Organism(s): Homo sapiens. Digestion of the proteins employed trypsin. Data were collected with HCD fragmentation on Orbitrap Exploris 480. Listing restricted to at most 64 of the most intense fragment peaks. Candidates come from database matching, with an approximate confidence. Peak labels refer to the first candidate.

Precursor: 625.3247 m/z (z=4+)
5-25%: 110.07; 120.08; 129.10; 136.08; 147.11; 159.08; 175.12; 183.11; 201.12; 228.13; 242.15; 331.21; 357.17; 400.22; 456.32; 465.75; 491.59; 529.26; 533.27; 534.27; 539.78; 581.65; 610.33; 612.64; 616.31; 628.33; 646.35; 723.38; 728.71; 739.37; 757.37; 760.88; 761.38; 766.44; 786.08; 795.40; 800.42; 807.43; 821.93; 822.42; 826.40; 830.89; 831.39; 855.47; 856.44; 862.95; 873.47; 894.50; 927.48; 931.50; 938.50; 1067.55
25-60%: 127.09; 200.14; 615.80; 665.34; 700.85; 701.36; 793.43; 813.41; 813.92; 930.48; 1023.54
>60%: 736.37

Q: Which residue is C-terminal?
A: Arginine, symbol R.

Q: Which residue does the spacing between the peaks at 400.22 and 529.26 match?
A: The gap equals 129.04 and corresponds to glutamate (E), which has a residue mass of 129.04.

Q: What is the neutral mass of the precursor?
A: Take the m/z, subtract 1.00728, multiply what remains by 4, and you get 2497.270 Da.

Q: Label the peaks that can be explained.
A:
mz,ion
175.12,y1
331.21,y3
533.27,y5
646.35,y6
793.43,y7
930.48,y8
465.75,y8^2+
1067.55,y9
534.27,y9^2+
615.80,y10^2+
665.34,y11^2+
700.85,y12^2+
736.37,y13^2+
821.93,y14^2+
159.08,b2
400.22,b4
529.26,b5
628.33,b6
757.37,b7
856.44,b8
723.38,b19^3+
813.41,y14-NH3^2+
862.95,y15-NH3^2+
927.48,y16-NH3^2+
610.33,b6-H2O
739.37,b7-H2O
183.11,int. IS-H2O
201.12,int. IS
242.15,int. LQ
357.17,int. QEV
110.07,Imm-H
120.08,Imm-F
136.08,Imm-Y
701.36,y12^2+ isotope
813.92,y14-NH3^2+ isotope
822.42,y14^2+ isotope

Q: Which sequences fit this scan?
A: TGLQEVEVK[Carbamyl]AAVYHHFISDGVR (probable, 90%)

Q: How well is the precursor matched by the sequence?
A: We calculate m/z 625.3251, so the error is -0.7 ppm.

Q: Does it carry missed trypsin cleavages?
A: None present.